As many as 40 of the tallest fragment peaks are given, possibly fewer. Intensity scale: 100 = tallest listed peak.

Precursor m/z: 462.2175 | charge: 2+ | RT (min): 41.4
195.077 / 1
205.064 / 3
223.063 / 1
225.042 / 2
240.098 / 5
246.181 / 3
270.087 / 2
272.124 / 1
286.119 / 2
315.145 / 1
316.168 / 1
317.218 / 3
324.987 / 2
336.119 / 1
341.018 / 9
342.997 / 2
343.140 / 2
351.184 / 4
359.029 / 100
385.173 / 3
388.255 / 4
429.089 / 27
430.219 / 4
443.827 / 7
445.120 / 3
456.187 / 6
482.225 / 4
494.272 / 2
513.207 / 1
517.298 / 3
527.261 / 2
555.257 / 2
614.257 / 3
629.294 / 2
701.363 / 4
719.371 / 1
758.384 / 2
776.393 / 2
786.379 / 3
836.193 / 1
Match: M[+15.9949]GW[+15.9949]EAAVK, toss-up, 40%
Precursor neutral mass: 922.420 Da
Fragment assignments: [(246.181, "y2"), (317.218, "y3"), (388.255, "y4"), (517.298, "y5"), (719.371, "y6"), (776.393, "y7"), (205.064, "b2"), (701.363, "y6-H2O"), (351.184, "y6-H2O²⁺"), (758.384, "y7-H2O"), (343.140, "b3-CH4SO"), (614.257, "b6-CH4SO"), (430.219, "parent-CH4SO²⁺")]

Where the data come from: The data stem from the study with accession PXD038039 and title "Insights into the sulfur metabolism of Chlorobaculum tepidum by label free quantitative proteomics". The sample is from Chlorobaculum tepidum TLS. Conditions of this sample: material: whole cell lysate; time: 40 hours post incubation. The peptides come from proteins digested with trypsin. Spectra were acquired by HCD fragmentation.